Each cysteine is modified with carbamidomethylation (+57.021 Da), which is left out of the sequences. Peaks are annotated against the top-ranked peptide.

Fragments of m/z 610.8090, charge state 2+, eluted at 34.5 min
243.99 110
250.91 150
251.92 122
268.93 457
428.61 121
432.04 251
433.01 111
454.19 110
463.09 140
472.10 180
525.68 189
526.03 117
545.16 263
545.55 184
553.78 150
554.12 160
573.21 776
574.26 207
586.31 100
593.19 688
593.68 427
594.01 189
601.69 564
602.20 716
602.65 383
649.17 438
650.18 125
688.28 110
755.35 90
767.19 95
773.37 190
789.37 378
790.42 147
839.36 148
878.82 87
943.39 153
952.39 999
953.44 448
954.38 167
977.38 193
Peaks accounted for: 952.39 is y(8), 601.69 is precursor-H2O++, 268.93 is b(2), 953.44 is y(8) M+1, 789.37 is y(7), 545.16 is y(9)++, 432.04 is b(3), 977.38 is b(8), 250.91 is b(2)-H2O, 790.42 is y(7) M+1, 243.99 is y(2), 688.28 is y(6), 454.19 is y(4), 767.19 is b(6)
Candidate: MHYTAYPLPK [very high]
Modifications: none; Calculated monoisotopic mass: 1219.6060 Da; Error: -2.1 ppm; Matched intensity: 40%; Cleavages seen: 6 of 9; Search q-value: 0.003; Precursor neutral mass: 1219.603 Da; Specificity: one end was not made by the enzyme; Order not fixed by the main ion series: A5-Y6, P7-L8, P9-K10

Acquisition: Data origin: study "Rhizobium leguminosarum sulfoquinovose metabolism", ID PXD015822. Biological source: Rhizobium cf. leguminosarum. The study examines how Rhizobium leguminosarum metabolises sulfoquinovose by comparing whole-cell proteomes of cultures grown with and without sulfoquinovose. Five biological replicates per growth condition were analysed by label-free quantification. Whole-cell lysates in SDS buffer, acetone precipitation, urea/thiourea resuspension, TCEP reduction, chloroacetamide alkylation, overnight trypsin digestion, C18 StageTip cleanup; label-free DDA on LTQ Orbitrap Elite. Proteolysis: trypsin. Fragment spectra were generated by CID and measured on LTQ Orbitrap Elite. Fragment tolerance: 0.5 m/z.